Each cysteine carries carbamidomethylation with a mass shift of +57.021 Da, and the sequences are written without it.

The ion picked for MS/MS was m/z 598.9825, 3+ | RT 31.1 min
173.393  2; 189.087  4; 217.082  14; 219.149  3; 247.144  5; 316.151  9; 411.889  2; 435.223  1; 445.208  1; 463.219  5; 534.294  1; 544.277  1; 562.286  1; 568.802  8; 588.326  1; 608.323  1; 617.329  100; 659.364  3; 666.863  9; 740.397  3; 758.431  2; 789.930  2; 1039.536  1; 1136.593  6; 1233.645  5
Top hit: SEVFVPPSGHVAGVWAR
Confidence: 0.99
Modified residues: none; Molecular formula: C83H123N23O22; Monoisotopic mass: 1793.9213 Da; Precursor error: +2.4 ppm; Explained intensity: 95%; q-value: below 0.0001; Observed mass: 1793.926 Da; Cleavage: one end was not made by the enzyme; Order taken from the database: S1-E2, S8-H10, G13-R17
What each peak is:
189.087	a_2
217.082	b_2
219.149	int VF-CO
247.144	int VF
316.151	b_3
435.223	a_4
445.208	b_4-H2O
463.219	b_4
534.294	a_5
544.277	b_5-H2O
562.286	b_5
568.802	y_11^2+
588.326	y_5
608.323	y_12-H2O^2+
617.329	y_12^2+
659.364	y_6
666.863	y_13^2+
740.397	y_14^2+
758.431	y_7
789.930	y_15^2+
1039.536	y_10
1233.645	y_12

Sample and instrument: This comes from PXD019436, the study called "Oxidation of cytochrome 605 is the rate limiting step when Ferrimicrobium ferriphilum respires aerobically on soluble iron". Organism(s): Ferrimicrobium acidiphilum DSM 19497. Proteolysis: trypsin. Fragmentation: HCD; instrument: Orbitrap Fusion.